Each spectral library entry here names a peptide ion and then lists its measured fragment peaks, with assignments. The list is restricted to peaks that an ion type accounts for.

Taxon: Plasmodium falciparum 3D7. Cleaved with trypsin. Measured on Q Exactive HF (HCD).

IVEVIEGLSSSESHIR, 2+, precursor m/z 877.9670
342.201 | 100.00 b3
1072.537 | 97.56 y10
1201.577 | 92.53 y11
213.160 | 66.02 b2
1314.661 | 63.96 y12
902.432 | 62.94 y8
185.164 | 53.03 a2
441.270 | 44.31 b4
229.118 | 28.54 int. VE
1015.513 | 25.61 y9
815.398 | 22.22 y7
1413.743 | 18.74 y13
1542.778 | 18.41 y14
512.296 | 18.24 y4
328.186 | 14.69 int. VEV
1183.560 | 13.35 y11-H2O
201.123 | 12.57 int. LS
728.369 | 11.46 y6
175.119 | 11.19 y1
243.133 | 9.53 int. IE
641.345 | 9.24 y5
471.242 | 7.91 int. EVIE
183.112 | 6.73 int. LS-H2O
324.190 | 5.63 b3-H2O
288.202 | 5.41 y2
1054.529 | 5.24 y10-H2O
300.154 | 5.06 int. IEG
554.356 | 4.97 b5
740.412 | 4.80 b7
425.260 | 4.17 y3
1055.515 | 4.08 y10-NH3
ID confidence: 0.99

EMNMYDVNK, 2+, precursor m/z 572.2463
129.102 | 100.00 y1-H2O
84.081 | 85.48 K-NH3 immonium
357.123 | 79.88 b3-H2O
136.076 | 61.86 Y immonium
261.156 | 56.71 y2
233.095 | 50.07 a2
147.113 | 44.03 y1
130.086 | 42.56 y1-NH3
638.315 | 41.60 y5
360.226 | 37.40 y3
475.251 | 36.18 y4
84.045 | 33.31 E-H2O immonium
102.055 | 32.18 a1
87.056 | 31.23 N immonium
104.053 | 29.86 M immonium
243.081 | 25.59 b2-H2O
244.130 | 24.83 y2-NH3
883.406 | 18.37 y7
769.355 | 15.19 y6
ID confidence: 0.99

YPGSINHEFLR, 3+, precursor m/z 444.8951
136.076 | 100.00 Y immonium
110.072 | 24.32 H immonium
564.314 | 23.32 y4
175.119 | 22.34 y1
815.417 | 21.00 y6
435.271 | 20.81 y3
701.372 | 16.64 y5
536.780 | 14.07 y9++
242.113 | 12.18 int. PGS
155.081 | 10.30 int. PG
351.191 | 9.72 y5++
1072.556 | 7.01 y9
120.081 | 6.92 F immonium
585.308 | 6.13 y10++
408.212 | 5.60 y6++
798.390 | 5.29 y6-NH3
508.269 | 5.14 y8++
127.087 | 4.97 int. PG-CO
233.128 | 4.59 a2
288.202 | 4.47 y2
224.101 | 4.31 int. PGS-H2O
158.092 | 4.23 y1-NH3
390.540 | 4.17 y10+++
527.778 | 3.83 y9-H2O++
399.699 | 3.81 y6-NH3++
ID confidence: 0.99